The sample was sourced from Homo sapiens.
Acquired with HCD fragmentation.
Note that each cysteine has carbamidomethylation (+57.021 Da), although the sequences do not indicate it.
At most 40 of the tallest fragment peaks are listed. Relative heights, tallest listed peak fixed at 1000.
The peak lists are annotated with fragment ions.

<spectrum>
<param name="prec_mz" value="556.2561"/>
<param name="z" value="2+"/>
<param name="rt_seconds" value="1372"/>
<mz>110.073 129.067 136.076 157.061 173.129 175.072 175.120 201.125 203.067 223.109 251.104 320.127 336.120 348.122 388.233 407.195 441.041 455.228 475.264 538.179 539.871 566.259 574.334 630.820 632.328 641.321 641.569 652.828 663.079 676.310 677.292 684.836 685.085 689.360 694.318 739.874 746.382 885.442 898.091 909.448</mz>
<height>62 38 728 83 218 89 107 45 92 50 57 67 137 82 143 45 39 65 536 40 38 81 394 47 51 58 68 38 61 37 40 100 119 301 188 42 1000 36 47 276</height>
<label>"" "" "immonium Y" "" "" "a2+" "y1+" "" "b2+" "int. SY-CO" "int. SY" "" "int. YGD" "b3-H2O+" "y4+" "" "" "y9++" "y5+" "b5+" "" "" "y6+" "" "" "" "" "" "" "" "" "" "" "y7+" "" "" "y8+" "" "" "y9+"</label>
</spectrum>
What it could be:
#1 N[Deamidated]SYGDVSGGVR (high, 99%)
Mods: deamidation on N1
Monoisotopic mass: 1110.4942 Da
Bond coverage: 7 of 10
Neutral mass: 1110.498 Da